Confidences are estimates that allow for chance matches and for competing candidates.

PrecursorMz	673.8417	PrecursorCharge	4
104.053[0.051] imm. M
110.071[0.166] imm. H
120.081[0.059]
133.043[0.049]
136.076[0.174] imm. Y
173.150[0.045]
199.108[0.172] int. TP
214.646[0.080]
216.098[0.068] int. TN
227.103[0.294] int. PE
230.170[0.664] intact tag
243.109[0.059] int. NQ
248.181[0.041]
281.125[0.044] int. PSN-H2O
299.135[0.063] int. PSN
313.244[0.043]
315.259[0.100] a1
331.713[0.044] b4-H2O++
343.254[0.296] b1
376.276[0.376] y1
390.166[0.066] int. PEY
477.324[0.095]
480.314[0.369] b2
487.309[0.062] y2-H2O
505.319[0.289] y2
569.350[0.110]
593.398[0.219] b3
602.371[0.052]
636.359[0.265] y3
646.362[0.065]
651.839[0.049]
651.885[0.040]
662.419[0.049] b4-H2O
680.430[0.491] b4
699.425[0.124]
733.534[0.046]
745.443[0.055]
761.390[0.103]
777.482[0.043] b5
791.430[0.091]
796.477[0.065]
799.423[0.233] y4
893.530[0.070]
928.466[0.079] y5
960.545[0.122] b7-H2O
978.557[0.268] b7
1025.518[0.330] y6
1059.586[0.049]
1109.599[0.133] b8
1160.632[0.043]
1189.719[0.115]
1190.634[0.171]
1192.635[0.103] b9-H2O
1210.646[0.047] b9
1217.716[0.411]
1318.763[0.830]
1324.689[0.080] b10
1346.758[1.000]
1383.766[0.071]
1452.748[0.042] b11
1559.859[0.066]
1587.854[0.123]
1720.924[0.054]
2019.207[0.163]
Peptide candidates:
  [TMT6plex]-LHISPSNMTNQNTPEYMEK[TMT6plex], confident
Mods: a TMT 6/10/11-plex tag on the N-terminus and a TMT 6/10/11-plex tag on K19
Elemental formula: C110[13C]8H188N28[15N]2O37S2
Calculated mass: 2691.3402 Da
Mass error: -0.9 ppm
Intensity explained: 57%
Backbone bonds with an ion: 16 of 18
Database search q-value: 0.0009
Source protein: Histone deacetylase 2 (HDAC2, Q92769)
Organism: Homo sapiens

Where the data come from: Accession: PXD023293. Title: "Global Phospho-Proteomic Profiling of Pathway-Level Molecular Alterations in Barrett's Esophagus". Sample organism: Homo sapiens. Conditions of this sample: material: esophageal biopsy; multiplexed: Barrett's esophagus, paired adjacent normal and non-Barrett's control biopsies. Proteins were subjected to digestion with trypsin. What were the spectra measured on? Q Exactive HF-X. Charge deconvolution was applied to those fragments whose charge was readable.